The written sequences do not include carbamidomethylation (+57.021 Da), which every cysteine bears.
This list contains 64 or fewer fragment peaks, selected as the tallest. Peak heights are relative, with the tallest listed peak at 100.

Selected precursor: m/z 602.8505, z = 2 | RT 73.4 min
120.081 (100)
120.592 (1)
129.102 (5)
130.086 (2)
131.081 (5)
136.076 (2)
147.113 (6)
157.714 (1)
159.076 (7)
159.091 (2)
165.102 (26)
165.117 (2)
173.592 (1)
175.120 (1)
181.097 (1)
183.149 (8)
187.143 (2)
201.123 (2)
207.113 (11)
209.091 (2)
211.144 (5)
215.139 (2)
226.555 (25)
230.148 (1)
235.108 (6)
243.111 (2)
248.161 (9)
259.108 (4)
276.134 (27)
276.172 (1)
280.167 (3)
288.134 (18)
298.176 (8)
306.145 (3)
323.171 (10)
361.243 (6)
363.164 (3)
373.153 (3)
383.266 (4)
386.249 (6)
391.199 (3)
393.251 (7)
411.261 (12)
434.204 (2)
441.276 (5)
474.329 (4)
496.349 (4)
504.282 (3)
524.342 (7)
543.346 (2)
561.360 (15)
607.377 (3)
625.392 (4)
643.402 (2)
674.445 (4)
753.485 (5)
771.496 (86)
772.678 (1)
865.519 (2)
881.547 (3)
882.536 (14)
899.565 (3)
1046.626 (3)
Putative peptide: ASFQPISLLTK (confidence 99%)
Modifications: none
Elemental formula: C56H93N13O16
Precursor error: +0.1 ppm
Explained intensity: 79%
Bonds covered: 9 of 10
Protein: 5-methyltetrahydropteroyltriglutamate--homocysteine S-methyltransferase (FOMPIDRAFT_1022298, S8EFF6)
Observed mass: 1203.686 Da
Stretches of unproven order: A1-S2
Explained peaks:
120.081 (100) <imm(F)>
120.592 (1) <?>
129.102 (5) <y1-H2O>
130.086 (2) <y1-NH3>
131.081 (5) <a2>
136.076 (2) <?>
147.113 (6) <y1>
157.714 (1) <?>
159.076 (7) <b2>
159.091 (2) <?>
165.102 (26) <?>
165.117 (2) <?>
173.592 (1) <?>
175.120 (1) <?>
181.097 (1) <?>
183.149 (8) <PI-CO internal>
187.143 (2) <LT-CO internal>
201.123 (2) <IS internal>
207.113 (11) <SF-CO internal>
209.091 (2) <?>
211.144 (5) <PI internal>
215.139 (2) <LT internal>
226.555 (25) <?>
230.148 (1) <y2-H2O>
235.108 (6) <SF internal>
243.111 (2) <?>
248.161 (9) <y2>
259.108 (4) <?>
276.134 (27) <FQ internal>
276.172 (1) <?>
280.167 (3) <PIS-H2O internal>
288.134 (18) <b3-H2O>
298.176 (8) <PIS internal>
306.145 (3) <b3>
323.171 (10) <?>
361.243 (6) <y3>
363.164 (3) <SFQ internal>
373.153 (3) <?>
383.266 (4) <?>
386.249 (6) <y7 2+>
391.199 (3) <?>
393.251 (7) <?>
411.261 (12) <PISL internal>
434.204 (2) <b4>
441.276 (5) <y8-H2O 2+>
474.329 (4) <y4>
496.349 (4) <?>
504.282 (3) <?>
524.342 (7) <PISLL internal>
543.346 (2) <y5-H2O>
561.360 (15) <y5>
607.377 (3) <?>
625.392 (4) <PISLLT internal>
643.402 (2) <?>
674.445 (4) <y6>
753.485 (5) <y7-H2O>
771.496 (86) <y7>
772.678 (1) <?>
865.519 (2) <?>
881.547 (3) <y8-H2O>
882.536 (14) <y8-NH3>
899.565 (3) <y8>
1046.626 (3) <y9>

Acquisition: Sample source (organism): Fomitopsis pinicola. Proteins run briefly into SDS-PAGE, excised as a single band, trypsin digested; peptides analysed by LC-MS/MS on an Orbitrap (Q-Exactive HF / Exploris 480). Protease used: trypsin. MS instrument: Orbitrap Exploris 480.